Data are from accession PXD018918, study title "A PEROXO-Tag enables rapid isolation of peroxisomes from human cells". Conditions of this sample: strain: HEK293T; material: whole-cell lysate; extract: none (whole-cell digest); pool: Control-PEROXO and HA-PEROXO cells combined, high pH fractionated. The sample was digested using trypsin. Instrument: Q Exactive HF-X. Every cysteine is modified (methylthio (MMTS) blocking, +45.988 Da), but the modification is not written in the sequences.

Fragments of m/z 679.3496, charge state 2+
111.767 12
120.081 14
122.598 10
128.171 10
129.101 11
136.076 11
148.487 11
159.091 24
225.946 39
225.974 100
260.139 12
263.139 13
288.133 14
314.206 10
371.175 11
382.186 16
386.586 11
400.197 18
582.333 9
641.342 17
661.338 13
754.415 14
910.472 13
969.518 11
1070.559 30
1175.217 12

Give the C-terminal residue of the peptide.
Phenylalanine (F).

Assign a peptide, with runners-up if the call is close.
WTTSQLLQHPF 0.99

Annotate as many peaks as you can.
{"263.139": "y2 +PF", "400.197": "y3 +H", "641.342": "y5 +LQ", "754.415": "y6 +L", "969.518": "y8 +SQ", "1070.559": "y9 +T", "288.133": "b2 +WT", "382.186": "y3-H2O", "371.175": "b3-H2O", "260.139": "a2", "120.081": "immonium F", "159.091": "immonium W"}